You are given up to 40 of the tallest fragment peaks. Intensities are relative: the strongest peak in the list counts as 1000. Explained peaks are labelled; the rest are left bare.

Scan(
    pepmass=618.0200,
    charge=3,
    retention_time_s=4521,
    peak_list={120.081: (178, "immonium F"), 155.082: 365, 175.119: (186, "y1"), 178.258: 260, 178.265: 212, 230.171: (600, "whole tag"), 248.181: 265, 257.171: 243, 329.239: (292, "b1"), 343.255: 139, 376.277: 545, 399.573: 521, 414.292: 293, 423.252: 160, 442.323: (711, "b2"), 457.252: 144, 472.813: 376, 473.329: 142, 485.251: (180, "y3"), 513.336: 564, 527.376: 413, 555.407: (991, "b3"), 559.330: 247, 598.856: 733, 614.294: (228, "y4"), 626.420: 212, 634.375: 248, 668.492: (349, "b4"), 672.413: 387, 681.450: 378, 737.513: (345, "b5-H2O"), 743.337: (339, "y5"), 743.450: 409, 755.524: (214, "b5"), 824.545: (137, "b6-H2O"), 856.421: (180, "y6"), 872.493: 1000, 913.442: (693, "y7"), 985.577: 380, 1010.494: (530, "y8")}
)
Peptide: (+229.16)-VLLLSSPGLEEFYR
Match confidence: 99%
Other contenders: none
Modified residues: a TMT 6/10/11-plex tag on the N-terminus; Molecular formula: C84[13C]4H139N18[15N]O24; Calculated monoisotopic mass: 1851.0345 Da; Cleavages seen: 12 of 13; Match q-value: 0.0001; Measured neutral mass: 1851.038 Da; Stretches of unproven order: F12-Y13
Likely interfering peptide: (+229.16)-DTILAELLQIHK(+229.16) [z=3] - y1 376.277, y2 513.336, b3 559.330, y3 626.420, b4 672.413, b5 743.450, b6 872.493, b7 985.577

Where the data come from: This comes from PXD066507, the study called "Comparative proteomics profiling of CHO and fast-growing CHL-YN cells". Taxonomy: Cricetulus griseus. Sample conditions: tmt channels: CHO-K1-IgG cells, CHL-YN-IgG cells, lung tissue (triplicates); fraction: 24. Protein cleavage by trypsin. Precursors were fragmented using HCD; instrument: Orbitrap Fusion Lumos.